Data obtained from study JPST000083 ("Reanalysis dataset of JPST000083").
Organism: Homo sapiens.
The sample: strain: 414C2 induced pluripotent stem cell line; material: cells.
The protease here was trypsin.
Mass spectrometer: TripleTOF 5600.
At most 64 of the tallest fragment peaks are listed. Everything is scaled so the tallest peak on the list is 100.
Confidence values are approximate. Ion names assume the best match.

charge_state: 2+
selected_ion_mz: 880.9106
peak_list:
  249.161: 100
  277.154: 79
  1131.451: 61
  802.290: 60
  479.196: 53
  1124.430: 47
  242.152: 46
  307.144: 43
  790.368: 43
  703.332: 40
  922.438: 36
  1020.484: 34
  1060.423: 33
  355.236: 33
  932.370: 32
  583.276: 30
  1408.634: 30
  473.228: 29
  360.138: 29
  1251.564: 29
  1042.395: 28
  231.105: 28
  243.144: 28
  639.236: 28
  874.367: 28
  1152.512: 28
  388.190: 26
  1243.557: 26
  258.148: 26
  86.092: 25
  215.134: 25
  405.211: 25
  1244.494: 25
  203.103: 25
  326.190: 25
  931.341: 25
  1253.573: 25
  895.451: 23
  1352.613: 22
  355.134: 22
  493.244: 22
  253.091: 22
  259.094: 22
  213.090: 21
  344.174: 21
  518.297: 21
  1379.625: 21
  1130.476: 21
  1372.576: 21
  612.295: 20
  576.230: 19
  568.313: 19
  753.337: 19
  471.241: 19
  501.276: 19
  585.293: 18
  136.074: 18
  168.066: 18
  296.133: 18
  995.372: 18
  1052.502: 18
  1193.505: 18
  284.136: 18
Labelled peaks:
- Imm-Y, 136.074
- a2, 249.161
- b2, 277.154
- y2, 307.144
- int(ILQ), 355.236
- y4, 479.196
- b4-17, 501.276
- b4, 518.297
- y13-18^2, 790.368
- y6, 802.290
- y7, 931.341
Best hit: YILQLAQEYC[Carbamidomethyl]GDC[Carbamidomethyl]K, 90%
Mods: carbamidomethylation on C10 and carbamidomethylation on C13
Chemical formula: C76H117N19O25S2
Precursor mass error: +8.9 ppm
Explained intensity: 27%
Bond coverage: 6 of 13
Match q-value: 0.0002
Taxon: Homo sapiens
Observed mass: 1759.807 Da
Order not fixed by the main ion series: Y1-I2, L3-Q4, L5-Q7, Y9-C10, G11-D12, C13-K14